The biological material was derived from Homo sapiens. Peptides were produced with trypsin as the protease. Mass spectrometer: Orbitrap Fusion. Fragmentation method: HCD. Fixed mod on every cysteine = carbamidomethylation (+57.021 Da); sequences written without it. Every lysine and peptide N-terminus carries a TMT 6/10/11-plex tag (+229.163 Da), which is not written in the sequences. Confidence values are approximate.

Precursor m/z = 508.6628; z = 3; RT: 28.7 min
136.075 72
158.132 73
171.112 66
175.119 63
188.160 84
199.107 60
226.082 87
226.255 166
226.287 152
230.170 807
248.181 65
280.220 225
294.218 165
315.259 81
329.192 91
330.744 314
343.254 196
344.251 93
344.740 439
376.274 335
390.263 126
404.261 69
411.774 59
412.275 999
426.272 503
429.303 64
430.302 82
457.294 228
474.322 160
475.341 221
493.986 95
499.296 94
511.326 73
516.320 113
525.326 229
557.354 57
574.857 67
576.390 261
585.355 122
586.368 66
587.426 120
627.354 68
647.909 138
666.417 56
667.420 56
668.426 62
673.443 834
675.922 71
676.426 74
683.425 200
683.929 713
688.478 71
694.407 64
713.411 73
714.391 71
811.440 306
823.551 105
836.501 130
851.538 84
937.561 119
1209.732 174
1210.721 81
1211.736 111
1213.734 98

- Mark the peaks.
  immonium Y = 136.075 | whole tag = 230.170 | b1++ = 294.218 | b2++ = 344.740 | y1 = 376.274 | b3++ = 426.272 | y2 = 475.341 | b5-H2O++ = 516.320 | b5++ = 525.326 | b6++ = 574.857 | y3 = 576.390 | b1 = 587.426 | y4 = 673.443 | b2 = 688.478 | a3 = 823.551 | y5 = 836.501 | b3 = 851.538 | y6 = 937.561

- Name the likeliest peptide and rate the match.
  * KTYPTVK: 99%

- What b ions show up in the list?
  b1, b2, b3, b5 and b6.